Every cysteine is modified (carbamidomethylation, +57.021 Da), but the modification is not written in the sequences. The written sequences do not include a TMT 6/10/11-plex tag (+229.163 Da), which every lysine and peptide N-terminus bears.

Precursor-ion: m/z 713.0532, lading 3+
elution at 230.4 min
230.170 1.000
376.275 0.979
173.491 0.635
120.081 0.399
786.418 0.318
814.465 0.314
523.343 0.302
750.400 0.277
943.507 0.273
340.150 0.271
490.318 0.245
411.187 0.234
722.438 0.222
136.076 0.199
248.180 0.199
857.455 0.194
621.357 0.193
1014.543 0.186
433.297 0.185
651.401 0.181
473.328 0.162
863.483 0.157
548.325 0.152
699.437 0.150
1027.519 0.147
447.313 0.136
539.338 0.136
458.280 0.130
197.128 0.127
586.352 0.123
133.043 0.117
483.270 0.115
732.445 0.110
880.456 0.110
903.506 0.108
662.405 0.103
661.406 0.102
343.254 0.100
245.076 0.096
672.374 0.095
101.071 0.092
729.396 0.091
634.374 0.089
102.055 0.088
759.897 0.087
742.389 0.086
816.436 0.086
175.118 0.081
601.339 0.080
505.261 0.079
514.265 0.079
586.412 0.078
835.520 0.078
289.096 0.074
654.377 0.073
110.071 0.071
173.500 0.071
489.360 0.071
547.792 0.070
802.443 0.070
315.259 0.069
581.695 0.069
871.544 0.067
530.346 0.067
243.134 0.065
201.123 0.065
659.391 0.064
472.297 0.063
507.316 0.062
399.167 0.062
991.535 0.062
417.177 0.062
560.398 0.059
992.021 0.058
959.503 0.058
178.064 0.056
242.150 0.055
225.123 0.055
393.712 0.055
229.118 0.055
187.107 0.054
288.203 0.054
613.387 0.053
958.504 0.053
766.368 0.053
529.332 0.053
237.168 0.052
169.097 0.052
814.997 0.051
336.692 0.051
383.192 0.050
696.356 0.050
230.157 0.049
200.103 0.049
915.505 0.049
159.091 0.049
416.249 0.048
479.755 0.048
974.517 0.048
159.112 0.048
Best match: WLGLDEACQLAQFK
Estimated confidence: 99%
Chemical formula: C92[13C]8H155N21[15N]2O26S
Calculated mass: 2136.1443 Da
Precursor mass error: -3.1 ppm
Bonds covered: 12 of 13
Measured neutral mass: 2136.138 Da
Ion assignments:
- y1, 376.275
- y2, 523.343
- y3, 651.401
- y4, 722.438
- y5, 835.520
- b1, 416.249
- b2, 529.332
- b3, 586.352
- b4, 699.437
- b5, 814.465
- b6, 943.507
- b7, 1014.543
- y3-NH3, 634.374
- a6, 915.505
- imm(Q), 101.071
- imm(E), 102.055
- imm(F), 120.081
- imm(C(cam)), 133.043
- imm(W), 159.091
- intact tag, 230.170
Likely co-fragmented peptide: LEEAGGATSVQIEMNK (3+), giving b2 472.297, y2 490.318, b3 601.339, y3 621.357, b4 672.374, b5 729.396, y4 750.400, b6 786.418, b7 857.455, y5 863.483, b8 958.504, y6 991.535

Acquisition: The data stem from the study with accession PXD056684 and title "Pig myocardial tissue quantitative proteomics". The sample originates from Sus scrofa domesticus. The sample: strain: Large White; material: myocardial tissue. Proteins were cut into peptides with trypsin. The mass spectrometer used was Orbitrap Fusion, with HCD as the fragmentation method.